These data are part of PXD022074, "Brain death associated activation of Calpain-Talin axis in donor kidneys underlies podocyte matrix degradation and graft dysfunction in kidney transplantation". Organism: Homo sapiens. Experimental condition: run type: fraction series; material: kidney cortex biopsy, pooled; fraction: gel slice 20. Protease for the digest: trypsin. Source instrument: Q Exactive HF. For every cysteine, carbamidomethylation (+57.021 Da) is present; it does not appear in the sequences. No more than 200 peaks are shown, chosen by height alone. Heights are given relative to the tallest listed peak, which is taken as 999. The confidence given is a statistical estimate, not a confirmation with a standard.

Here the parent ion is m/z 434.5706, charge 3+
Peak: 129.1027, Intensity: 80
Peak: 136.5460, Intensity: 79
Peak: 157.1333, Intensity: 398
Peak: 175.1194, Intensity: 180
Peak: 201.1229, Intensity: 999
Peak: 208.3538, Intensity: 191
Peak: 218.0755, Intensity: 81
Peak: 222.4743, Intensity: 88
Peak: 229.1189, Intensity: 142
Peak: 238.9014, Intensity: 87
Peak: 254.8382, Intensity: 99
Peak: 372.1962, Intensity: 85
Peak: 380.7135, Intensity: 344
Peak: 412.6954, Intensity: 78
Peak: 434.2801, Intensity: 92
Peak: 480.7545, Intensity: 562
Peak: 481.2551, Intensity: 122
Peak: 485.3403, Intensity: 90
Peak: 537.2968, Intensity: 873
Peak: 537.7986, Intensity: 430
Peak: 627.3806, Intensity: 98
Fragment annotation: 201.1229 [a(2)], 537.2968 [y(9)(2+)], 480.7545 [y(8)(2+)], 537.7986 [y(9)(2+) 13C], 380.7135 [y(6)(2+)], 175.1194 [y(1)], 229.1189 [b(2)], 481.2551 [y(8)(2+) 13C]
Putative peptide: DLLAEQRFPGR (90%)
PTMs: none | Elemental formula: C57H92N18O17 | Precursor error: +0.9 ppm | Explained intensity: 70% | Backbone bonds with an ion: 4 of 10 | From protein: Protein THEM6 (THEM6, Q8WUY1) | Position in protein: 43-53 | Precursor neutral mass: 1300.690 Da | Order taken from the database: D1-L2, A4-E5, Q6-G10